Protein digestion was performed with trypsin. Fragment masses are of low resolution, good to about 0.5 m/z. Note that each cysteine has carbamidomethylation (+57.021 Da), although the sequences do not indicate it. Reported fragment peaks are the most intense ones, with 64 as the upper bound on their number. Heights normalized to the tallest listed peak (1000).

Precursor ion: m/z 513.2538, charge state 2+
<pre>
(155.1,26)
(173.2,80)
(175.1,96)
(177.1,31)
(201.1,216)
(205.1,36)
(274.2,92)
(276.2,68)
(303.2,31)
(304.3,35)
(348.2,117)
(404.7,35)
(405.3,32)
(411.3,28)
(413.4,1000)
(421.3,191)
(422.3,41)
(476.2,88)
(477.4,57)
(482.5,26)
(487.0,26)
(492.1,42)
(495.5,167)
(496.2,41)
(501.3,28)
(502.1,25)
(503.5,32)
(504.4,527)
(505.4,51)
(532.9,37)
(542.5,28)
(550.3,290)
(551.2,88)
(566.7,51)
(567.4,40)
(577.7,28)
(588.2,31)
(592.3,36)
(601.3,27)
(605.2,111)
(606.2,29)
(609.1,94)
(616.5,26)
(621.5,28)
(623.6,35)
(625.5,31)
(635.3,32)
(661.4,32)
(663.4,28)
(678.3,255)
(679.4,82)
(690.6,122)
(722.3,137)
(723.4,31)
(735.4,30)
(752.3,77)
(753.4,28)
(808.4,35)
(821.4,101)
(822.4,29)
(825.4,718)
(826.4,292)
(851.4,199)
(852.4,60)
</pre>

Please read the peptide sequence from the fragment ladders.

Precursor record: m/z 513.2538 | charge 2+ | neutral mass 1024.493 Da.

y ladder (C-terminus first), start = water + proton (19.018):
y1 175.1: +156.1 = R
y2 274.2: +99.1 = V
y3 421.3: +147.1 = F
y4 550.3: +129.0 = E
y5 678.3: +128.0 = K/Q
y6 825.4: +147.1 = F
Difference between MH+ and the last y ion: 200.1 = a gap that fits A + E, or L/I + S, or T + V (order open)

b ions in order from the N-terminus, measured from a proton (1.007):
b2 201.1: +200.1 = a gap that fits A + E, or L/I + S, or T + V (order open)
b3 348.2: +147.1 = F
b4 476.2: +128.0 = K/Q
b5 605.2: +129.0 = E
b6 752.3: +147.1 = F
b7 851.4: +99.1 = V
MH+ - H2O - last b ion: 156.1 = R

So far the sequence reads <gap 200.1>F(K/Q)EFVR, with masses in place of the unread parts.

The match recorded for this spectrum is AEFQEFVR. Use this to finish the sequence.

AE weighs 200.080, for the gap of 200.1.
Calculated mass 1024.498 Da; observed 1024.493 Da.

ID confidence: 99%
Interpreted peaks:
- 175.1: y1
- 274.2: y2
- 421.3: y3
- 550.3: y4
- 678.3: y5
- 825.4: y6
- 413.4: y6²⁺
- 201.1: b2
- 348.2: b3
- 476.2: b4
- 605.2: b5
- 752.3: b6
- 851.4: b7
- 661.4: y5-NH3
- 808.4: y6-NH3
- 588.2: b5-NH3
- 173.2: a2
- 504.4: precursor-H2O²⁺
- 422.3: y3 M+1
- 551.2: y4 M+1
- 606.2: b5 M+1
- 679.4: y5 M+1
- 753.4: b6 M+1
- 826.4: y6 M+1
- 852.4: b7 M+1